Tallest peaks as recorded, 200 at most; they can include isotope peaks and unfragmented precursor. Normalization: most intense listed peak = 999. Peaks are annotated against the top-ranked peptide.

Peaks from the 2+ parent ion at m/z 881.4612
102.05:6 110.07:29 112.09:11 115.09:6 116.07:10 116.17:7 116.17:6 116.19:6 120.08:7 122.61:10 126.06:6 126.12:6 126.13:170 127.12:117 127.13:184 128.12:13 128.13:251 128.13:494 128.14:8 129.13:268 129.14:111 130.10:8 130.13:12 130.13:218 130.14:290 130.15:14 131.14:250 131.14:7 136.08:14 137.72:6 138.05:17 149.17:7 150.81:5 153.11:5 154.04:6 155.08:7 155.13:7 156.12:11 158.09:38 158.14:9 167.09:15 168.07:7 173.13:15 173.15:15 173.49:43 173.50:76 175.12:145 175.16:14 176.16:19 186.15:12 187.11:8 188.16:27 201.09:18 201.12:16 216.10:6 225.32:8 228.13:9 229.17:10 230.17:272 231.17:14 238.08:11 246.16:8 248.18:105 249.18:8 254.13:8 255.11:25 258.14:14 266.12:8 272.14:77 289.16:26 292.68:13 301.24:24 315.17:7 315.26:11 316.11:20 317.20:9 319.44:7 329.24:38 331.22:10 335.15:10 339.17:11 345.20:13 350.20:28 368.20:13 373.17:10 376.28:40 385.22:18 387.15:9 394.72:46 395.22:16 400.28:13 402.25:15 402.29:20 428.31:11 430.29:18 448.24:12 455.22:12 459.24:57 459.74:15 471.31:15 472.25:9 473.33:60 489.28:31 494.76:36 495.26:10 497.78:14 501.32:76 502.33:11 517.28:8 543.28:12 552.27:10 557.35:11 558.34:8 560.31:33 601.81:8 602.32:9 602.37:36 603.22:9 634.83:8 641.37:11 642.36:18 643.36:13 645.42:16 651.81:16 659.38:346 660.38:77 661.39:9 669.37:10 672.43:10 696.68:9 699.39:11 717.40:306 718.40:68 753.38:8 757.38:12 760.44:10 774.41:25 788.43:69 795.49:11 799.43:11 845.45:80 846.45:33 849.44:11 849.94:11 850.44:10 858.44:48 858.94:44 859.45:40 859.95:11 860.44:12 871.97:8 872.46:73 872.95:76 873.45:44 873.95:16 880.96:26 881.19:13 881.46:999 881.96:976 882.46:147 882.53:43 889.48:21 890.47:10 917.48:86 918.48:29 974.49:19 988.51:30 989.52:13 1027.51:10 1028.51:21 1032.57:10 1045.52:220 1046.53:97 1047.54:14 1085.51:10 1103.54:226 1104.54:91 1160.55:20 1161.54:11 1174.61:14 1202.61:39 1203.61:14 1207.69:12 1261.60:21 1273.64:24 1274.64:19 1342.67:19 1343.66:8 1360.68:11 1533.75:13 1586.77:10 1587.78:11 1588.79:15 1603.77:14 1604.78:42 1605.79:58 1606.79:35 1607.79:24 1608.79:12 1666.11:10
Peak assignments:
- 175.12: y1 +R
- 289.16: y2 +N
- 402.25: y3 +L
- 489.28: y4 +S
- 560.31: y5 +A
- 659.38: y6 +V
- 774.41: y7 +D
- 845.45: y8 +A
- 974.49: y9 +E
- 1045.52: y10 +A
- 1160.55: y11 +D
- 1261.60: y12 +T
- 430.29: b1 +[+229.1629]-K[+72.0211]
- 501.32: b2 +A
- 602.37: b3 +T
- 717.40: b4 +D
- 788.43: b5 +A
- 917.48: b6 +E
- 988.51: b7 +A
- 494.76: b7++
- 1103.54: b8 +D
- 552.27: b8++
- 1202.61: b9 +V
- 601.81: b9++
- 1273.64: b10 +A
- 1360.68: b11 +S
- 158.09: y1-NH3
- 272.14: y2-NH3
- 385.22: y3-NH3
- 472.25: y4-NH3
- 543.28: y5-NH3
- 641.37: y6-H2O
- 642.36: y6-NH3
- 757.38: y7-NH3
- 1027.51: y10-H2O
- 699.39: b4-H2O
- 1342.67: b11-H2O
- 402.29: a1
- 473.33: a2
- 760.44: a5
- 889.48: a6
- 1174.61: a9
- 872.46: precursor-H2O++
- 881.46: precursor++
- 173.13: int(SL-CO)
- 201.09: int(AE)
- 201.12: int(SL)
- 228.13: int(LN)
- 258.14: int(VAS)
- 315.17: int(SLN)
- 316.11: int(DAE)
- 373.17: int(DVAS)
- 387.15: int(DAEA)
- 102.05: imm. E
- 112.09: imm. R-NH3
- 230.17: intact tag
- 126.12: tag reporter
- 126.13: tag reporter
- 127.12: tag reporter
- 127.13: tag reporter
- 128.12: tag reporter
- 128.13: tag reporter
- 128.13: tag reporter
- 128.14: tag reporter
- 129.13: tag reporter
- 129.14: tag reporter
- 130.13: tag reporter
- 130.13: tag reporter
- 130.14: tag reporter
- 130.15: tag reporter
- 131.14: tag reporter
- 131.14: tag reporter
- 231.17: intact tag 13C
- 495.26: b7++ 13C
- 502.33: b2 13C
- 643.36: y6-NH3 13C
- 660.38: y6 13C
- 661.39: y6 13C2
- 718.40: b4 13C
- 846.45: y8 13C
- 872.95: precursor-H2O++ 13C
- 873.45: precursor-H2O++ 13C2
- 873.95: precursor-H2O++ 13C3
- 881.96: precursor++ 13C
- 882.46: precursor++ 13C2
- 890.47: a6 13C
- 918.48: b6 13C
- 989.52: b7 13C
- 1046.53: y10 13C
- 1047.54: y10 13C2
- 1104.54: b8 13C
- 1161.54: y11 13C
- 1203.61: b9 13C
- 1274.64: b10 13C
- 1343.66: b11-H2O 13C
Rank 1: [+229.1629]-K[+72.0211]ATDAEADVASLNR
Confidence in the match: 0.75
Could also be: -
Neutral mass: 1760.908 Da

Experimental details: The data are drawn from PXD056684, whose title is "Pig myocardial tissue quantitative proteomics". The sample material stems from Sus scrofa domesticus. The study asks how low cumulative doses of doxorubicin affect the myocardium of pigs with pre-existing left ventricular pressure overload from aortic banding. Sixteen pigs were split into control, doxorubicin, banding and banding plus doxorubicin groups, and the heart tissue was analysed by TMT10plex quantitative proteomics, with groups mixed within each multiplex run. Sample conditions: strain: Large White; material: myocardial tissue. The peptides result from digestion with trypsin. Note that the data were acquired on Orbitrap Fusion with HCD fragmentation.